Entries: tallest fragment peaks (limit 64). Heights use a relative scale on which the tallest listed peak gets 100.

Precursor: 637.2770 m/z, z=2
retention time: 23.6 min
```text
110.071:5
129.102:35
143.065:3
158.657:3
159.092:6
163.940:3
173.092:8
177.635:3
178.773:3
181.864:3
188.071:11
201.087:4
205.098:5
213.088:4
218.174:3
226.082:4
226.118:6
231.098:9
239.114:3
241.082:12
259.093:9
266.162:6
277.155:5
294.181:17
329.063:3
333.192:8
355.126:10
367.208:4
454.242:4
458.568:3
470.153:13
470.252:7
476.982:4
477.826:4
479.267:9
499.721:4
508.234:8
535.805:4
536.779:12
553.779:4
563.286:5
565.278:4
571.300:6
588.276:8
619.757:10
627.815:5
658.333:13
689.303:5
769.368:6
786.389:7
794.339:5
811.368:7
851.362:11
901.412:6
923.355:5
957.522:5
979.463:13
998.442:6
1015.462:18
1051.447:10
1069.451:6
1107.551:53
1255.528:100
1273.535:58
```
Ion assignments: 205.098 y1+ +W, 333.192 y2+ +K, 470.252 y3+ +H, 571.300 y4+ +T, 658.333 y5+ +S, 786.389 y6+ +Q, 901.412 y7+ +D, 1015.462 y8+ +N, 508.234 y8++, 259.093 b2+ +EE, 1069.451 b9+, 769.368 y6-NH3+, 998.442 y8-NH3+, 499.721 y8-NH3++, 241.082 b2-H2O+, 355.126 b3-H2O+, 470.153 b4-H2O+, 923.355 b8-H2O+, 1051.447 b9-H2O+, 231.098 a2+, 367.208 int. THK, 454.242 int. STHK, 110.071 imm. H, 159.092 imm. W
Proposed sequence: EENDQSTHKW
Confidence: very high
PTMs: none
Calculated mass: 1272.5371 Da
Intensity explained: 29%
Bonds covered: 8 of 9
Measured neutral mass: 1272.539 Da
Order taken from the database: none

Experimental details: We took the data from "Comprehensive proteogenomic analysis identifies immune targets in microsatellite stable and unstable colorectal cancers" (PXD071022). The material is from Homo sapiens. Sample conditions: material: primary tumor tissue (large intestine); clinical group: colorectal adenocarcinoma; extract: HLA class I peptides (W6/32 immunoprecipitation). Digestion: none; peptides measured without protease treatment. Spectrometer: Orbitrap Ascend.